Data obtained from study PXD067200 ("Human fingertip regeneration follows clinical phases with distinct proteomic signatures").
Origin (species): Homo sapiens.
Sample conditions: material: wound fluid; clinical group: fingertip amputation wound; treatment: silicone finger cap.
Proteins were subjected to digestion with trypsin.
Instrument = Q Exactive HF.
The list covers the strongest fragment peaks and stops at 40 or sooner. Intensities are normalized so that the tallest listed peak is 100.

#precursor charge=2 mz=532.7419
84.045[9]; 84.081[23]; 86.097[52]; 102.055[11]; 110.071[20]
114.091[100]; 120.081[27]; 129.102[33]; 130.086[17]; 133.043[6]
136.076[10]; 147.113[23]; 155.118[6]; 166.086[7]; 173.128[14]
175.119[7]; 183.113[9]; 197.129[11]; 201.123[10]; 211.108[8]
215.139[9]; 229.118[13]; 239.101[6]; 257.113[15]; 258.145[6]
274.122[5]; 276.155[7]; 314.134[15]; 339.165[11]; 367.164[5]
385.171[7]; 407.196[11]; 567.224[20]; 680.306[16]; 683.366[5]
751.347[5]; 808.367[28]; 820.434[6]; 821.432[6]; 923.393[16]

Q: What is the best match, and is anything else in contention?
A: [+42.0106]-VDGALC[+57.0215]MEK - 85%

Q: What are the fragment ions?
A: y1 at 147.113, y2 at 276.155, y3 at 407.196, y4 at 567.224, y5 at 680.306, y6 at 751.347, y7 at 808.367, y8 at 923.393, b2 at 257.113, b3 at 314.134, b4 at 385.171, y1-H2O at 129.102, y1-NH3 at 130.086, y2-H2O at 258.145, b2-H2O at 239.101, b4-H2O at 367.164, a1 at 114.091, a2 at 229.118, internal-LC[+57.0215] at 274.122, Imm-E-H2O at 84.045, Imm-K-NH3 at 84.081, Imm-L/I at 86.097, Imm-E at 102.055, Imm-C(cam) at 133.043